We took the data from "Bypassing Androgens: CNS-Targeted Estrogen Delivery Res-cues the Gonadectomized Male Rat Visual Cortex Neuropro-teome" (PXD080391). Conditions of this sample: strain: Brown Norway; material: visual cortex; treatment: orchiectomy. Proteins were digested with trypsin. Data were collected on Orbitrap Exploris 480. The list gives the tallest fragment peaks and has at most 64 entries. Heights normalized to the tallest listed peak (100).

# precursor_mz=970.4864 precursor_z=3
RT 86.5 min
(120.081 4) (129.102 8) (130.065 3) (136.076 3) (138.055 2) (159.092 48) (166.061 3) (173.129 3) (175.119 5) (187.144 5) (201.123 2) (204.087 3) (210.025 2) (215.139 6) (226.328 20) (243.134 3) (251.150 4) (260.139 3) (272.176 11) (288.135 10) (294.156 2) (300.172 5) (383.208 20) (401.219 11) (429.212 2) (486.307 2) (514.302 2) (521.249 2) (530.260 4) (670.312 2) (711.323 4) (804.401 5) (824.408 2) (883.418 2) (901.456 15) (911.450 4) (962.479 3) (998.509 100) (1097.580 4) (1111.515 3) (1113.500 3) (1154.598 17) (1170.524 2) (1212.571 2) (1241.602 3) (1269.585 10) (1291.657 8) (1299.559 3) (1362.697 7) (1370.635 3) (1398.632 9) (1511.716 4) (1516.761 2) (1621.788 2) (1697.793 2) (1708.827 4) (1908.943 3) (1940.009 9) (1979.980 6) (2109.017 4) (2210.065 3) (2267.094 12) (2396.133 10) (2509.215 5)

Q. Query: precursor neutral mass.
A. 2908.437 Da = 3 × (m/z − 1.00728).

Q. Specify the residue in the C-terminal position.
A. Arginine, written R.

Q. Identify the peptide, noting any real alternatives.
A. ITWLEGTEASLSC(cam)VAHGVPPPSVSC(cam)VR
Certainty: highly likely, 90%

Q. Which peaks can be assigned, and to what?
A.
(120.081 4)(?) (129.102 8)(?) (130.065 3)(?) (136.076 3)(?) (138.055 2)(?) (159.092 48)(Imm-W) (166.061 3)(?) (173.129 3)(SL-CO internal) (175.119 5)(y1+) (187.144 5)(a2+) (201.123 2)(SL internal) (204.087 3)(?) (210.025 2)(?) (215.139 6)(b2+) (226.328 20)(?) (243.134 3)(LE internal) (251.150 4)(?) (260.139 3)(TW-CO internal) (272.176 11)(WL-CO internal) (288.135 10)(TW internal) (294.156 2)(HGV internal) (300.172 5)(WL internal) (383.208 20)(b3-H2O+) (401.219 11)(b3+) (429.212 2)(WLE internal) (486.307 2)(a4+) (514.302 2)(b4+) (521.249 2)(y4+) (530.260 4)(TWLE internal) (670.312 2)(?) (711.323 4)(?) (804.401 5)(y7+) (824.408 2)(?) (883.418 2)(?) (901.456 15)(y8+) (911.450 4)(y17++) (962.479 3)(?) (998.509 100)(y9+) (1097.580 4)(y10+) (1111.515 3)(?) (1113.500 3)(?) (1154.598 17)(y11+) (1170.524 2)(?) (1212.571 2)(?) (1241.602 3)(?) (1269.585 10)(?) (1291.657 8)(y12+) (1299.559 3)(?) (1362.697 7)(y13+) (1370.635 3)(?) (1398.632 9)(?) (1511.716 4)(?) (1516.761 2)(?) (1621.788 2)(y15+) (1697.793 2)(?) (1708.827 4)(y16+) (1908.943 3)(y18+) (1940.009 9)(?) (1979.980 6)(y19+) (2109.017 4)(y20+) (2210.065 3)(y21+) (2267.094 12)(y22+) (2396.133 10)(y23+) (2509.215 5)(y24+)

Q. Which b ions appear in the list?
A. b2, b3 and b4.

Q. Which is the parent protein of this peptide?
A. Intercellular adhesion molecule 5 (Icam5, D4A435), residues 502 to 528.